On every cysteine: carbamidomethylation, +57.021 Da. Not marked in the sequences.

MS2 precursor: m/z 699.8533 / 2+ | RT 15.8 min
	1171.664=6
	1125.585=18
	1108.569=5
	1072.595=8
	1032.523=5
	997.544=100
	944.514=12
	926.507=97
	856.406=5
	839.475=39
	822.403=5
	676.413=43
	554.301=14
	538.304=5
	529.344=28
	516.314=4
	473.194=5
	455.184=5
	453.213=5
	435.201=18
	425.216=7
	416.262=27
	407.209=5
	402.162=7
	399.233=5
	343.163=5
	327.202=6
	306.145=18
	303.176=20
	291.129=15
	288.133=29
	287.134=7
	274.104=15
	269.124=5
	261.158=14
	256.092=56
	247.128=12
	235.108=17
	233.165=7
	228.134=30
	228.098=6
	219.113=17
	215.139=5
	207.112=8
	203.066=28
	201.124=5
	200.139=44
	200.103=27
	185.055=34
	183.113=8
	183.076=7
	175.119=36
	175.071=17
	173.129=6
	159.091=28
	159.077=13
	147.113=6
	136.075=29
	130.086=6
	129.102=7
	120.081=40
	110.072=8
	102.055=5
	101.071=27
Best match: DSAQASYFILQR
Reliability: confident
Other possibilities: n/a
Mods: none
Chemical formula: C62H95N17O20
Share of listed intensity explained: 65%
Cleavages seen: 10 of 11
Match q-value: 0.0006
Protein match: Myosin-I heavy chain (myoI, Q9U1M8)
Taxon: Dictyostelium discoideum
Residues the ladder does not order: D1-S2
Explained peaks:
mz,ion
101.071,Imm-Q
120.081,Imm-F
136.075,Imm-Y
159.077,int SA
175.071,a2
175.119,y1
185.055,b2-H2O
200.103,int AQ
203.066,b2
233.165,int FI-CO
256.092,b3-H2O
261.158,int FI
269.124,int SAQ-H2O
274.104,b3
287.134,int SAQ
303.176,y2
399.233,y3-NH3
402.162,b4
416.262,y3
455.184,b5-H2O
473.194,b5
529.344,y4
554.301,y9-H2O++
676.413,y5
839.475,y6
926.507,y7
997.544,y8
1108.569,y9-NH3

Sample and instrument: The study's record names Dictyostelium discoideum and Salmonella enterica subsp. enterica serovar Typhimurium str. 14028S. The sample: fraction: gel slice 2. The proteins underwent trypsin digestion. Fragmentation was carried out by HCD, with Q Exactive as the instrument.